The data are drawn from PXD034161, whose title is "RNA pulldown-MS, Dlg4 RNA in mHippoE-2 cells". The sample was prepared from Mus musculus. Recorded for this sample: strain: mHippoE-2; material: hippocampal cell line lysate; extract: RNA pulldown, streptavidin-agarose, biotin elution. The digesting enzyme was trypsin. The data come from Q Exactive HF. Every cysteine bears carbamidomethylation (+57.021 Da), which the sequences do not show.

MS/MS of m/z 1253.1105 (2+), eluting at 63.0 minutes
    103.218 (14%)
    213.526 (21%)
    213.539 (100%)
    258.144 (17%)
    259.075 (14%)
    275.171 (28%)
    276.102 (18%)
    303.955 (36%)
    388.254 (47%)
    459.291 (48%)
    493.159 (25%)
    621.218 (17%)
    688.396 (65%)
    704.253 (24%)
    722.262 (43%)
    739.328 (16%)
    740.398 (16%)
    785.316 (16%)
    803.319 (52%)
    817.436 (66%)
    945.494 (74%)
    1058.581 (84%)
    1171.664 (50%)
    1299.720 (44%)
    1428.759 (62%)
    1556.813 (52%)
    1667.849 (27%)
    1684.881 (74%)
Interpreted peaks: 1058.581 y9, 945.494 y8, 1684.881 y14, 817.436 y7, 688.396 y6, 1428.759 y12, 803.319 b7-H2O, 1556.813 y13, 1171.664 y10, 459.291 y4, 388.254 y3, 1299.720 y11, 722.262 b6, 275.171 y2, 1667.849 y14-NH3, 493.159 b4, 704.253 b6-H2O, 276.102 internal-M[+15.9949]Q, 258.144 y2-NH3, 621.218 b5
Match: SEEM[+15.9949]QTVQQEQILQETQALQK
ID confidence: secure, 99%
Next best: none close
Modified residues: oxidation on M4 | Monoisotopic mass: 2504.2064 Da | Mass error: -0.0 ppm | Species: Mus musculus | Precursor neutral mass: 2504.206 Da | Stretches of unproven order: S1-M4, T16-Q17, Q20-K21